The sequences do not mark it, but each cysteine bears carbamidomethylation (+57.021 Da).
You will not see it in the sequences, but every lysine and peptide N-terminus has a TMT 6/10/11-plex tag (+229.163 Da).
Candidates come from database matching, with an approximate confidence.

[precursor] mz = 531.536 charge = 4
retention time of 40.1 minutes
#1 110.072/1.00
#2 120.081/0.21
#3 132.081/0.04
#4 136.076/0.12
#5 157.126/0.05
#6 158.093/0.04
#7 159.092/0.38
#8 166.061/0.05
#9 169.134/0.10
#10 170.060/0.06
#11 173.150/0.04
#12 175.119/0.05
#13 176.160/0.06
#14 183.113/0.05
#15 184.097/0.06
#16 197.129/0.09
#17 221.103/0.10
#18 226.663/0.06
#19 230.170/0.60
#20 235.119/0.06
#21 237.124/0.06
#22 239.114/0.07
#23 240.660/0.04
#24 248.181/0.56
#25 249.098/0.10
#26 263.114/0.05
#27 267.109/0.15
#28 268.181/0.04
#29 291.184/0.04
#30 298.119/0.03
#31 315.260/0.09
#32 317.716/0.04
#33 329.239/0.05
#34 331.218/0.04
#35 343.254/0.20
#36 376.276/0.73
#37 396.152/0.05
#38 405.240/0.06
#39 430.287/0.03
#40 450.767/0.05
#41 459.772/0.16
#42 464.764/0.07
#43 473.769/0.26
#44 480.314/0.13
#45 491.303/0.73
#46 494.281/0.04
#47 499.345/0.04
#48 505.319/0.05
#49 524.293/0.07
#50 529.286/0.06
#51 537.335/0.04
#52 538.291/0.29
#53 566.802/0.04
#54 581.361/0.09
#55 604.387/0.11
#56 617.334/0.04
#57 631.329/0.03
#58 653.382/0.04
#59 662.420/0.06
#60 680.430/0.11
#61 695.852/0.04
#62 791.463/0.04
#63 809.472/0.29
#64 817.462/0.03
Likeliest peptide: IHTVEHEWEELN[Deamidated]K
Chance of being right: 0.99
Could also be: nothing close
Molecular formula: C90[13C]8H149N21[15N]2O29 | Observed mass: 2122.115 Da
Peaks accounted for: 376.276 -> y1 | 491.303 -> y2 | 604.387 -> y3 | 343.254 -> b1 | 480.314 -> b2 | 240.660 -> b2^2+ | 581.361 -> b3 | 291.184 -> b3^2+ | 680.430 -> b4 | 809.472 -> b5 | 405.240 -> b5^2+ | 473.769 -> b6^2+ | 538.291 -> b7^2+ | 631.329 -> b8^2+ | 695.852 -> b9^2+ | 662.420 -> b4-H2O | 791.463 -> b5-H2O | 464.764 -> b6-H2O^2+ | 529.286 -> b7-H2O^2+ | 315.260 -> a1 | 221.103 -> internal HT-H2O | 239.114 -> internal HT | 249.098 -> internal EH-H2O | 267.109 -> internal EH | 396.152 -> internal EHE | 110.072 -> imm H | 159.092 -> imm W | 230.170 -> whole tag

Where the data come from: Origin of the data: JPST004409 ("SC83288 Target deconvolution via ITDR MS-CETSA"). Organism: Plasmodium falciparum. Digestion was done with trypsin. Instrument used: Q Exactive. Fragmentation used: HCD.